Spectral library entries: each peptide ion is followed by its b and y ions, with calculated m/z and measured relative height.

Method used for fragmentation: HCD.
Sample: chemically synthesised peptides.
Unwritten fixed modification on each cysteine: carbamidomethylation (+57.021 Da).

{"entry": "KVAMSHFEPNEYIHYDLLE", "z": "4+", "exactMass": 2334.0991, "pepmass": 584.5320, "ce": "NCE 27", "mz": [148.060, 228.171, 261.145, 327.673, 401.207, 451.735, 465.729, 561.936, 571.277, 616.291, 635.798, 654.339, 654.633, 692.328, 717.330, 730.023, 773.872, 801.408, 842.401, 930.450, 981.446, 1037.988], "intensity": [87, 2, 9, 1, 3, 3, 17, 6, 2, 3, 3, 3, 100, 90, 3, 4, 3, 1, 3, 5, 15, 27], "ann": ["y1", "b2", "y2", "b6^2", "b7^2", "y7^2", "b8^2", "b14^3", "b10^2", "b15^3", "b11^2", "b6", "b16^3", "b17^3", "b12^2", "b18^3", "b13^2", "b7", "b14^2", "b8", "b16^2", "b17^2"]}

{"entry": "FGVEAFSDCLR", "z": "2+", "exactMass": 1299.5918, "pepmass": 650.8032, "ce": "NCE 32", "mz": [175.119, 205.097, 288.203, 304.166, 399.184, 433.208, 448.234, 504.245, 563.261, 650.293, 797.361, 868.398, 997.441, 1096.509, 1153.531], "intensity": [14, 51, 3, 21, 3, 9, 30, 6, 15, 66, 96, 100, 99, 10, 22], "ann": ["y1", "b2", "y2", "b3", "y6^2", "b4", "y3", "b5", "y4", "y5", "y6", "y7", "y8", "y9", "y10"]}

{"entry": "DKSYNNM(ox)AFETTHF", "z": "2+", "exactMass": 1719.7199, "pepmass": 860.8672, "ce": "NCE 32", "mz": [244.129, 303.145, 331.161, 404.193, 494.225, 505.241, 634.283, 722.310, 781.352, 803.354, 852.389, 940.383, 999.424, 1087.451, 1113.467, 1227.510, 1390.573, 1418.589, 1477.605], "intensity": [47, 100, 26, 32, 8, 25, 22, 5, 34, 15, 58, 5, 15, 5, 8, 17, 8, 6, 9], "ann": ["b2", "y2", "b3", "y3", "b4", "y4", "y5", "b6", "y6", "y13^2", "y7", "b8", "y8", "b9", "y9", "y10", "y11", "b12", "y12"]}

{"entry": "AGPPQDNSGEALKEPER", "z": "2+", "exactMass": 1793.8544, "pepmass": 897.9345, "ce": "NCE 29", "mz": [129.066, 175.119, 226.119, 323.171, 401.214, 451.230, 530.257, 566.257, 615.310, 658.352, 680.300, 736.852, 767.332, 771.436, 785.379, 833.905, 842.473, 862.416, 953.396, 971.516, 1024.433, 1028.537, 1115.569, 1137.517, 1229.612, 1265.612, 1344.639, 1394.655, 1472.698, 1569.750, 1620.750], "intensity": [1, 3, 4, 3, 17, 2, 9, 3, 1, 5, 1, 1, 1, 2, 7, 100, 4, 8, 1, 1, 1, 4, 6, 2, 10, 2, 6, 4, 3, 13, 1], "ann": ["b2", "y1", "b3", "b4", "y3", "b5", "y4", "b6", "y11^2", "y5", "b7", "y13^2", "b8", "y6", "y14^2", "y15^2", "y7", "y16^2", "b10", "y8", "b11", "y9", "y10", "b12", "y11", "b13", "y12", "b14", "y13", "y14", "b16"]}